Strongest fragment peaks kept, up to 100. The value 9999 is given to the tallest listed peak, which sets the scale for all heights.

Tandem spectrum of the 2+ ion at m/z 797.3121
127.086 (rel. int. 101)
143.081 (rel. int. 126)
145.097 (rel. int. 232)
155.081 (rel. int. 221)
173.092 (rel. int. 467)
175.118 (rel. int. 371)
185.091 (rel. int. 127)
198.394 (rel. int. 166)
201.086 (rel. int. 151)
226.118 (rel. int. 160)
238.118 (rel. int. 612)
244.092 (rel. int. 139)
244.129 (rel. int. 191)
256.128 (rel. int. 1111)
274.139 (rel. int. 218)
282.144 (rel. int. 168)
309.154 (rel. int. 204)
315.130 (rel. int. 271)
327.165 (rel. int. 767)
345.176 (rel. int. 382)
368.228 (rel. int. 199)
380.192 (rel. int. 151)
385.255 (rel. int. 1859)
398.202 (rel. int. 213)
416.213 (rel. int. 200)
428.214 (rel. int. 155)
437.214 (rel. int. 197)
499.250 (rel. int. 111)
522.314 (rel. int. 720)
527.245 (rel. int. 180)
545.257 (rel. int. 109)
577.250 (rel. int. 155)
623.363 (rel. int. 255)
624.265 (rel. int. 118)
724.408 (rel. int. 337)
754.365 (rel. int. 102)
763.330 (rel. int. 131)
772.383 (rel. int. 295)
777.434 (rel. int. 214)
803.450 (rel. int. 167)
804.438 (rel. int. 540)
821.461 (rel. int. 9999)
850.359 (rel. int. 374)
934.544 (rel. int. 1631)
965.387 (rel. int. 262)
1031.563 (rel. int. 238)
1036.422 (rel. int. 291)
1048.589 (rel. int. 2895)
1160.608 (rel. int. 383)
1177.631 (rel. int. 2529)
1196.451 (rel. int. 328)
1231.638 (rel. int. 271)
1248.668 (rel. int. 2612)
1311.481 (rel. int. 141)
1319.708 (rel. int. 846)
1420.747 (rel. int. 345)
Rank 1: ANPDC[Carbamidomethyl]ADSWC[Carbamidomethyl]NQR
Reliability: 0.90
Modified residues: carbamidomethylation on C5 and carbamidomethylation on C10; Chemical formula: C62H92N22O24S2; Theoretical neutral mass: 1592.6096 Da; Error: +0.0 ppm; Share of listed intensity explained: 6%; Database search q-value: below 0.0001; Protein's organism: Schistosoma mansoni; Observed mass: 1592.610 Da
Ions assigned: 850.359 y6, 175.118 y1, 1196.451 y9, 1036.422 y8, 965.387 y7, 577.250 y4, 1311.481 y10, 763.330 y5
Likely co-fragmented peptide: ATTAAENLPTTHPIR (2+), giving 173.092 b2, 274.139 b3, 345.176 b4, 385.255 y3, 416.213 b5, 522.314 y4, 545.257 b6, 623.363 y5, 724.408 y6, 772.383 b8, 821.461 y7, 934.544 y8, 1048.589 y9, 1177.631 y10, 1248.668 y11, 1319.708 y12, 1420.747 y13

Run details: The sample was prepared from Schistosoma mansoni. Reanalysis of shotgun proteomics data from dissected esophageal fragments of adult Schistosoma mansoni worms, aimed at characterising esophageal gland proteins (such as MEG proteins) as potential vaccine antigens. The original design compared esophageal fragments with the posterior male body as a reference proteome. Sample details: material: esophageal fragment of adult worm; time: adult, 45 days after mouse infection. Proteins were cut into peptides with trypsin. Instrument = Q Exactive HF.